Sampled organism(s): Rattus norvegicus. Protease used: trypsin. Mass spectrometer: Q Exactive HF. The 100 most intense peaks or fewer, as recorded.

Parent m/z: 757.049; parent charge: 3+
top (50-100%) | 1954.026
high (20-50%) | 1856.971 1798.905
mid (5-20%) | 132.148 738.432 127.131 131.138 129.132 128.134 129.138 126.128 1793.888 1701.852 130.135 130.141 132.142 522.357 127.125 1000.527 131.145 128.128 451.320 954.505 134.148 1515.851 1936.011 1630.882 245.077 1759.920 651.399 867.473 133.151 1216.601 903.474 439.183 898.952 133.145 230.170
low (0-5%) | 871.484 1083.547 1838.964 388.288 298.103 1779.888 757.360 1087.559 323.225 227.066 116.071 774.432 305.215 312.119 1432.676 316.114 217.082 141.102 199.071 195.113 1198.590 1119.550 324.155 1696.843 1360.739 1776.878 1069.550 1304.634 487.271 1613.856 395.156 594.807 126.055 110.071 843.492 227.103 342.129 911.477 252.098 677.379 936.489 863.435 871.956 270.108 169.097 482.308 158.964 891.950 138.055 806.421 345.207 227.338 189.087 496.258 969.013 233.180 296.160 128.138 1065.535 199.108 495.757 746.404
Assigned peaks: y1 +K[+304.2071] = 451.320; y2 +A = 522.357; y3 +E = 651.399; y4 +S = 738.432; y5 +E = 867.473; y6 +S = 954.505; y7 +E = 1083.547; y8 +K[+304.2071] = 1515.851; y9 +D = 1630.882; y10 +E = 1759.920; y11 +P = 1856.971; y12 +P = 1954.026; b2 +ED = 245.077; b3 +A = 316.114; y6-H2O = 936.489; y7-H2O = 1065.535; y9-NH3 = 1613.856; y10-NH3++ = 871.956; y11-H2O = 1838.964; y12-H2O = 1936.011; b2-H2O = 227.066; b3-H2O = 298.103; b4-H2O = 395.156; a2 = 217.082; AP-CO internal = 141.102; AP internal = 169.097; PP internal = 195.113; PE-CO internal = 199.108; PE internal = 227.103; PPE internal = 324.155; PED internal = 342.129; PPED internal = 439.183; EDK[+304.2071] internal = 677.379; PEDK[+304.2071] internal = 774.432; EDK[+304.2071]E internal = 806.421; PPEDK[+304.2071] internal = 871.484; PEDK[+304.2071]E internal = 903.474; PPEDK[+304.2071]E internal = 1000.527; intact tag = 305.215; reporter = 126.128; reporter = 127.125; reporter = 127.131; reporter = 128.128; reporter = 128.134; reporter = 128.138; reporter = 129.132; reporter = 129.138; reporter = 130.135; reporter = 130.141; reporter = 131.138; reporter = 131.145; reporter = 132.142; reporter = 132.148; reporter = 133.145; reporter = 133.151; reporter = 134.148
Plausible peptides: {"EDAPPEDK[+304.2071]ESESEAK[+304.2071]": "99%"}
Chemical formula: C83[13C]14H155N19[15N]4O38
Theoretical neutral mass: 2268.1254 Da
Organism: Rattus norvegicus
Measured neutral mass: 2268.125 Da
Order not fixed by the main ion series: E1-D2